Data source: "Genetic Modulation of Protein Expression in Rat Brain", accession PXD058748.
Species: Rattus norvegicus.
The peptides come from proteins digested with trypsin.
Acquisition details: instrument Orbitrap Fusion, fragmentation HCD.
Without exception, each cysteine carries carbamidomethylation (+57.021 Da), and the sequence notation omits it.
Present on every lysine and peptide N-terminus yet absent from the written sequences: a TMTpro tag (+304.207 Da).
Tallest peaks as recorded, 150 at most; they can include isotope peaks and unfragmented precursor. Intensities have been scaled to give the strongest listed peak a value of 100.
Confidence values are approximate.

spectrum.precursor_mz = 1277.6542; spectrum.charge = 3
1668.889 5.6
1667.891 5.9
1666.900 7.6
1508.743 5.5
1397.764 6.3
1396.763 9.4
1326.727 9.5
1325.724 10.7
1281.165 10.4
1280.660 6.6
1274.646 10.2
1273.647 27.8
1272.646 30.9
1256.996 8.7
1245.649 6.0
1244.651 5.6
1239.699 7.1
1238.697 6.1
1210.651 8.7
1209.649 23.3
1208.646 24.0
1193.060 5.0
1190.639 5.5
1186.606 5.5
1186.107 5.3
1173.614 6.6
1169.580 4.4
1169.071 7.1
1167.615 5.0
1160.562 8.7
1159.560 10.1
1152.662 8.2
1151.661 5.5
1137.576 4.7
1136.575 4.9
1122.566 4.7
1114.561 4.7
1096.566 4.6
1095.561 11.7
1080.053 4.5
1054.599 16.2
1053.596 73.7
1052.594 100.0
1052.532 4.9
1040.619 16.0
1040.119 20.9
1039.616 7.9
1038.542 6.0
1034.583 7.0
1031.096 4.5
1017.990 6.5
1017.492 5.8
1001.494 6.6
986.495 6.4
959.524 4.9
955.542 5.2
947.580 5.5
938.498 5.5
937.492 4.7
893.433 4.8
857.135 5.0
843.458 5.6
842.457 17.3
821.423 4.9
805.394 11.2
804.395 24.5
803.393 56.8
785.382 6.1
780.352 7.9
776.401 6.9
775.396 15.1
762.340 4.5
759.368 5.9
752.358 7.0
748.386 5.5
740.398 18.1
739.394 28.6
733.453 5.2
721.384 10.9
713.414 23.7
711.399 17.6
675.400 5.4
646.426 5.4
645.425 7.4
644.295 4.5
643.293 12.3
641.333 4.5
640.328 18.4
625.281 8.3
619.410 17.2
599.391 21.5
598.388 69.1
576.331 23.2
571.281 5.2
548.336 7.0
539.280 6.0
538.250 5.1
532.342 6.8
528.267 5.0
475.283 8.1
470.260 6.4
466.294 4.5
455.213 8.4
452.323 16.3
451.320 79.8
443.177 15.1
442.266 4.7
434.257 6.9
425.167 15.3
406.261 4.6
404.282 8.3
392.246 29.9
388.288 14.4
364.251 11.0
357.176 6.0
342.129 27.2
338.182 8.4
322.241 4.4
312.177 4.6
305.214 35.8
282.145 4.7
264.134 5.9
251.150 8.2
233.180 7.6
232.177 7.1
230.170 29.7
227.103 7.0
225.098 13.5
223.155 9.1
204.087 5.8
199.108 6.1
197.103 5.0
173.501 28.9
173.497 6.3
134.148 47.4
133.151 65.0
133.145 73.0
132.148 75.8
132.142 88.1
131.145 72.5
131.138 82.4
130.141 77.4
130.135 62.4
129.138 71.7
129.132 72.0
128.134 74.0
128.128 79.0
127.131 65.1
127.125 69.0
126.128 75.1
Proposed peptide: SM[Oxidation]TYPTTGIPEDTLSHIGNVASSVPLEDFK
Match probability: 0.99
Runners-up: none found
Mods: oxidation on M2 | Elemental formula: C157[13C]14H270N36[15N]4O56S | Explained intensity: 82% | Cleavages seen: 18 of 29 | Source protein: 2-oxoglutarate dehydrogenase-like, mitochondrial (Ogdhl, D3ZQD3) | Protein positions: 588-617 | Organism: Rattus norvegicus | Precursor neutral mass: 3829.941 Da | Order not shown by the fragments: P5-T6, T7-G8, P10-I17, G18-V20
Marked peaks:
| m/z | ion |
|---|---|
| 126.128 | reporter |
| 127.125 | reporter |
| 127.131 | reporter |
| 128.128 | reporter |
| 128.134 | reporter |
| 129.132 | reporter |
| 129.138 | reporter |
| 130.135 | reporter |
| 130.141 | reporter |
| 131.138 | reporter |
| 131.145 | reporter |
| 132.142 | reporter |
| 132.148 | reporter |
| 133.145 | reporter |
| 133.151 | reporter |
| 134.148 | reporter |
| 197.103 | int SH-28 |
| 199.108 | int PT |
| 223.155 | int HI-28 |
| 225.098 | int SH |
| 227.103 | int PE |
| 251.150 | int HI |
| 305.214 | whole tag |
| 338.182 | int LSH |
| 342.129 | int PED |
| 357.176 | int PTTG |
| 364.251 | a1 |
| 392.246 | b1 |
| 443.177 | int PEDT |
| 451.320 | y1 |
| 452.323 | y1+i |
| 455.213 | int IPED |
| 470.260 | int PTTGI |
| 475.283 | b2-64 |
| 539.280 | b2 |
| 576.331 | y7(2+) |
| 598.388 | y2 |
| 599.391 | y2+i |
| 640.328 | b3 |
| 641.333 | b3+i |
| 643.293 | int PEDTLS |
| 644.295 | int PEDTLS+i |
| 713.414 | y3 |
| 739.394 | b4-64 |
| 740.398 | b4-64+i |
| 775.396 | a4 |
| 776.401 | a4+i |
| 785.382 | b4-18 |
| 803.393 | b4 |
| 804.395 | b4+i |
| 805.394 | b4+2i |
| 842.457 | y4 |
| 843.458 | y4+i |
| 937.492 | b6-64 |
| 938.498 | b6-64+i |
| 955.542 | y5 |
| 1001.494 | b6 |
| 1017.492 | b16-18(2+) |
| 1017.990 | b16-18(2+)+i |
| 1034.583 | y6-18 |
| 1038.542 | b7-64 |
| 1052.594 | y6 |
| 1053.596 | y6+i |
| 1054.599 | y6+2i |
| 1095.561 | b8-64 |
| 1096.566 | b8-64+i |
| 1151.661 | y7 |
| 1159.560 | b8 |
| 1160.562 | b8+i |
| 1208.646 | b9-64 |
| 1209.649 | b9-64+i |
| 1210.651 | b9-64+2i |
| 1238.697 | y8 |
| 1239.699 | y8+i |
| 1244.651 | a9 |
| 1245.649 | a9+i |
| 1272.646 | b9 |
| 1273.647 | b9+i |
| 1274.646 | b9+2i |
| 1325.724 | y9 |
| 1326.727 | y9+i |
| 1396.763 | y10 |
| 1397.764 | y10+i |
| 1666.900 | y13 |
| 1667.891 | y13+i |
| 1668.889 | y13+2i |